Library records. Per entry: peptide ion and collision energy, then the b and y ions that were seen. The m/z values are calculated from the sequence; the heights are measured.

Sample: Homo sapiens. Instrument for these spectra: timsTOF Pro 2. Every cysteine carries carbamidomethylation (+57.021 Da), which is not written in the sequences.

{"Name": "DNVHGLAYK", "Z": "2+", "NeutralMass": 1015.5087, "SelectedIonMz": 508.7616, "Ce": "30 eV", "moz": [230.077, 310.176, 329.146, 381.213, 466.204, 494.297, 523.226, 551.319, 636.310, 688.378, 707.347, 787.446, 870.410], "i": [175, 487, 71, 143, 448, 357, 318, 837, 545, 999, 558, 253, 136], "label": ["b2", "y2", "b3", "y3", "b4", "y4", "b5", "y5", "b6", "y6", "b7", "y7", "b8"]}

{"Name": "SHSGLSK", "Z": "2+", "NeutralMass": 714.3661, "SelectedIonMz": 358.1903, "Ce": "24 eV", "moz": [225.098, 234.145, 312.130, 347.229, 369.152, 404.250, 482.236, 491.282, 569.268, 628.341], "i": [570, 999, 311, 488, 89, 148, 89, 363, 74, 74], "label": ["b2", "y2", "b3", "y3", "b4", "y4", "b5", "y5", "b6", "y6"]}

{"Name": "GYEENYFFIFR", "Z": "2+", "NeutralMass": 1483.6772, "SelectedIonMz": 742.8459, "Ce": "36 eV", "moz": [221.092, 322.187, 350.135, 435.271, 479.177, 582.340, 729.408, 756.284, 892.472, 1006.515, 1135.557, 1264.600], "i": [500, 885, 999, 642, 357, 628, 814, 143, 285, 785, 342, 157], "label": ["b2", "y2", "b3", "y3", "b4", "y4", "y5", "b6", "y6", "y7", "y8", "y9"]}

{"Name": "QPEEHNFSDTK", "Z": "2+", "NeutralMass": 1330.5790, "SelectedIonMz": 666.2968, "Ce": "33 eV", "moz": [248.160, 363.187, 597.288, 711.331, 735.306, 977.432], "i": [861, 999, 861, 689, 689, 344], "label": ["y2", "y3", "y5", "y6", "b6", "y8"]}

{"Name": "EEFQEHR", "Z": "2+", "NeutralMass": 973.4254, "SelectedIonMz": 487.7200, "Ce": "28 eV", "moz": [259.092, 312.178, 406.161, 441.220, 569.279, 716.347, 800.321, 845.390], "i": [999, 360, 366, 766, 433, 873, 240, 180], "label": ["b2", "y2", "b3", "y3", "y4", "y5", "b6", "y6"]}

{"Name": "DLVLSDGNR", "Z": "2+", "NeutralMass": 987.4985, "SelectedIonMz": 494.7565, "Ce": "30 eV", "moz": [229.118, 289.162, 328.187, 346.183, 441.271, 461.210, 548.242, 643.330, 661.326, 760.395], "i": [317, 135, 233, 303, 116, 295, 723, 30, 999, 306], "label": ["b2", "y2", "b3", "y3", "b4", "y4", "y5", "b6", "y6", "y7"]}

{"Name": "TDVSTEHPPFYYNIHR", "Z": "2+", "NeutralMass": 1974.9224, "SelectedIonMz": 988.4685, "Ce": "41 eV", "moz": [504.230, 539.305, 633.273, 770.332, 1206.605], "i": [999, 756, 324, 945, 621], "label": ["b5", "y4", "b6", "b7", "y9"]}

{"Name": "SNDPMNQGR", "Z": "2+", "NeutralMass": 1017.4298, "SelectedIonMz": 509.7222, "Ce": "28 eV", "moz": [202.082, 317.109, 360.199, 414.162, 474.242, 545.202, 605.282, 659.245, 702.335, 817.362], "i": [194, 50, 194, 268, 363, 45, 107, 107, 999, 198], "label": ["b2", "b3", "y3", "b4", "y4", "b5", "y5", "b6", "y6", "y7"]}

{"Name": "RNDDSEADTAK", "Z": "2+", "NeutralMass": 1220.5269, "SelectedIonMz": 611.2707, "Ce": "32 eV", "moz": [218.150, 319.198, 501.205, 505.262, 588.237, 717.280, 721.336, 788.317, 903.344, 1075.429], "i": [981, 473, 999, 386, 368, 368, 666, 719, 876, 491], "label": ["y2", "y3", "b4", "y5", "b5", "b6", "y7", "b7", "b8", "b10"]}

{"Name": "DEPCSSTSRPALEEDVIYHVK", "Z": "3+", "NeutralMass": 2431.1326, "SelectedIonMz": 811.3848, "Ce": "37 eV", "moz": [245.077, 383.240, 502.160, 546.303, 659.388, 676.224, 715.814, 828.441, 873.483, 878.965, 922.481, 965.997, 1002.525, 1020.405, 1046.012, 1094.539, 1117.458], "i": [753, 966, 426, 720, 672, 344, 982, 688, 180, 590, 966, 426, 377, 999, 426, 753, 737], "label": ["b2", "y3", "b4", "y4", "y5", "b6", "b13^2", "y14^2", "y7", "y15^2", "y16^2", "y17^2", "y8", "b9", "y18^2", "y19^2", "b10"]}

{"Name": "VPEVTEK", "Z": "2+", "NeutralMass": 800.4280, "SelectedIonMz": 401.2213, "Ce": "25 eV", "moz": [276.155, 326.171, 377.203, 425.239, 476.271, 526.287, 605.314, 702.367], "i": [121, 321, 380, 27, 343, 70, 999, 841], "label": ["y2", "b3", "y3", "b4", "y4", "b5", "y5", "y6"]}